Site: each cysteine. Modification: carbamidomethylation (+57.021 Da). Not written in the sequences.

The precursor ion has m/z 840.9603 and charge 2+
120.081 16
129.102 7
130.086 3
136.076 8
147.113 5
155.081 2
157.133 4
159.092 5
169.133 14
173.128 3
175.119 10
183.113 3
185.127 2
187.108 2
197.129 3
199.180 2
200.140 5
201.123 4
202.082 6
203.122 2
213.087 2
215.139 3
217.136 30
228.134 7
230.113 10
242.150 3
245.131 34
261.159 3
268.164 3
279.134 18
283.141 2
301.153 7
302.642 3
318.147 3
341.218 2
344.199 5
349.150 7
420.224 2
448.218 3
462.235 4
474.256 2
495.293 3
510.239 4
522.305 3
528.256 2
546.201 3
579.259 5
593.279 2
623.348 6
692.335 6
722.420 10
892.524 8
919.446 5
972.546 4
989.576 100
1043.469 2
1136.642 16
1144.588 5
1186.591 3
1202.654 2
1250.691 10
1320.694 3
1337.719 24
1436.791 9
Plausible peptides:
* IMVSNFPGIVTSFIR (confidence 0.99)
Chemical formula: C78H125N19O20S
Monoisotopic mass: 1679.9069 Da
Mass error: -0.5 ppm
Intensity explained: 69%
Bonds covered: 10 of 14
Source protein: Sugar transporter SWEET1 (SLC50A1, Q9BRV3)
Protein's organism: Homo sapiens
Neutral mass: 1679.906 Da
Peak identities:
- 989.58: y9
- 245.13: b2
- 217.14: a2
- 1337.72: y12
- 120.08: imm F
- 1136.64: y10
- 175.12: y1
- 722.42: y6
- 1250.69: y11
- 1436.79: y13
- 892.52: y8
- 349.15: internal-SNF
- 202.08: internal-SN
- 692.34: b6
- 623.35: y5
- 344.20: b3
- 972.55: y9-NH3
- 201.12: internal-VT
- 183.11: internal-VT-H2O
- 522.31: y4
- 1320.69: y12-NH3
- 261.16: internal-FI
- 268.16: internal-PGI
- 495.29: y9 2+
- 173.13: internal-VT-CO
- 448.22: internal-VSNF
- 318.15: internal-MVS
- 155.08: internal-PG
- 187.11: internal-VS

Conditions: Species: Homo sapiens. Experimental condition: strain: OVISE; material: cultured cells; genotype: ARID1A mutant with tet-inducible wild-type ARID1A; treatment: doxycycline (ARID1A induction); dose: 1 µg/ml; time: 96 h; medium: RPMI 1640 with 10% fetal calf serum. The technique used to fragment the peptides was HCD.